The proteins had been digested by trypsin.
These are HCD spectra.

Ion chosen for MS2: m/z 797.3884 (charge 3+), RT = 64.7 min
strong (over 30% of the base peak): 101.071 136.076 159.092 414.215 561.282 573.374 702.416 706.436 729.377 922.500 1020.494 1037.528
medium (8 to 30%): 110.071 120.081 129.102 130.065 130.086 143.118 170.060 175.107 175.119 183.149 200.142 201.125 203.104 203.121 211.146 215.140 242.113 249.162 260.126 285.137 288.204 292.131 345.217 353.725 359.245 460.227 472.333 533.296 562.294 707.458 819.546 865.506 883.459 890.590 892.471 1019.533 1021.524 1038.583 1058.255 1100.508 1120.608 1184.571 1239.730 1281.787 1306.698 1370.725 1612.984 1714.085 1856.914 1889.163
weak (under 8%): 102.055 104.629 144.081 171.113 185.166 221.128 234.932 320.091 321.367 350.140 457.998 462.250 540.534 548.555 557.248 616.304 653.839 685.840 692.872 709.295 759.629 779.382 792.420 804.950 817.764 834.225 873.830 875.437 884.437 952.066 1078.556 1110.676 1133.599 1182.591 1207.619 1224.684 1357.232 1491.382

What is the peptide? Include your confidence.
IYHFPAYQWM[Oxidation]DGYETLALR, probable

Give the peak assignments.
101.071: immonium Q, 102.055: immonium E, 110.071: immonium H, 120.081: immonium F, 136.076: immonium Y, 159.092: immonium W, 175.119: y1, 215.140: internal TL, 249.162: a2, 285.137: internal HF, 288.204: y2, 292.131: internal YQ, 320.091: internal M[Oxidation]DG, 359.245: y3, 414.215: b3, 472.333: y4, 561.282: b4, 573.374: y5, 702.416: y6, 729.377: b6, 922.500: y8, 1019.533: y9-H2O, 1020.494: b8, 1037.528: y9, 1184.571: y10